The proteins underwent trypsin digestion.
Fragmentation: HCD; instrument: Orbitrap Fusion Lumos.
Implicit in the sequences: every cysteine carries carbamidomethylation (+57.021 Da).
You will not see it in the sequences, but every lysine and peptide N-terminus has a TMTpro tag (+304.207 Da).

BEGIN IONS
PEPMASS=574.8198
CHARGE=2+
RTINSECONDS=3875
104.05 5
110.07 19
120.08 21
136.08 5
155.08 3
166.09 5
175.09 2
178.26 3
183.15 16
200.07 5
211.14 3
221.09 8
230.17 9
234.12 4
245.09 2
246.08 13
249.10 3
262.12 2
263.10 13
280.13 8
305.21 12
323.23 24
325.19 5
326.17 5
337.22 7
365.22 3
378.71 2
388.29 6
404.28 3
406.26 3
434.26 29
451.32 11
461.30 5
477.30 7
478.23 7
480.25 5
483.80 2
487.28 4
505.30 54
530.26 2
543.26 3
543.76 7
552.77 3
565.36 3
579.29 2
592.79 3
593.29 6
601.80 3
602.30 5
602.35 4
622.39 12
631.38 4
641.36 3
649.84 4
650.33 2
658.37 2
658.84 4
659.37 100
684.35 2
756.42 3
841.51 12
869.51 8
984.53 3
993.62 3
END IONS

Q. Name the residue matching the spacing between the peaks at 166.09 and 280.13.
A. The peaks are 114.04 apart, matching asparagine (N) with residue mass 114.04.

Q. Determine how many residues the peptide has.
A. 8 amino acid residues.

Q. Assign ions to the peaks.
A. b4 659.37, b2 505.30, b1 434.26, Imm-F 120.08, int. PI-CO 183.15, y2-NH3 263.10, cleaved tag 305.21, a6 841.51, y2 280.13, b6 869.51, a2 477.30, y1 166.09, int. PIN 325.19, b2-H2O 487.28, a4 631.38, b3 602.35, a1 406.26, b4-H2O 641.36, int. PG 155.08, int. PGPI 365.22, int. PI 211.14, b5 756.42, y5-NH3 530.26, y2-H2O 262.12

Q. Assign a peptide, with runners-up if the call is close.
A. EAPGPINF
Assignment confidence: 0.99
Other possibilities: n/a

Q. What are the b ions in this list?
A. b1, b2, b3, b4, b5 and b6.